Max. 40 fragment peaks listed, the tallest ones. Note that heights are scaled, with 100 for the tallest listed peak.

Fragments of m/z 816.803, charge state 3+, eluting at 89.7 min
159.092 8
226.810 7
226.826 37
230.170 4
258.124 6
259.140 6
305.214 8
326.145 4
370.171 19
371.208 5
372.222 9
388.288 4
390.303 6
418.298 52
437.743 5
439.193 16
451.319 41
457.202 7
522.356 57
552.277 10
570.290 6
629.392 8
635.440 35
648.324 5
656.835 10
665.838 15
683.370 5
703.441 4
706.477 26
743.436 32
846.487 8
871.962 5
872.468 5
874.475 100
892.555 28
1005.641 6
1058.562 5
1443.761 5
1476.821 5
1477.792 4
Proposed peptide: [+304.2071]-LPNNMPSGQSLIWALAK[+304.2071], probability 0.99
PTMs: a TMTpro tag on the N-terminus and a TMTpro tag on K17 | Elemental formula: C99[13C]14H184N24[15N]4O29S | Calculated monoisotopic mass: 2447.3856 Da | Backbone bonds with an ion: 11 of 16 | From protein: Polysaccharide deacetylase-related protein (Bd0073, Q6MRK5) | Taxon: Bdellovibrio bacteriovorus | Measured neutral mass: 2447.387 Da | Residues whose order the peaks leave open: P2-N3, P6-S7, G8-L11
Assignments:
y1 451.319
y2 522.356
y3 635.440
y4 706.477
y5 892.555
y6 1005.641
b1 418.298
b3 629.392
b4 743.436
b5 874.475
b7 1058.562
b11 1443.761
a1 390.303
a5 846.487
internal WA 258.124
internal PNN 326.145
internal PSGQ 370.171
internal IWA 371.208
internal PSGQS 457.202
internal PSGQSL 570.290
immonium W 159.092
intact tag 305.214

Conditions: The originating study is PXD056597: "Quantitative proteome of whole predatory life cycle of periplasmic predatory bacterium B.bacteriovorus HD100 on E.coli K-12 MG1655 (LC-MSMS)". Origin (species): Bdellovibrio bacteriovorus HD100. Recorded for this sample: strain: HD100 and K-12 MG1655; material: cell pellet; genotype: wild type; medium: Ca/HEPES buffer. The sample was digested using trypsin. The experiment used Orbitrap Fusion Lumos as its mass spectrometer.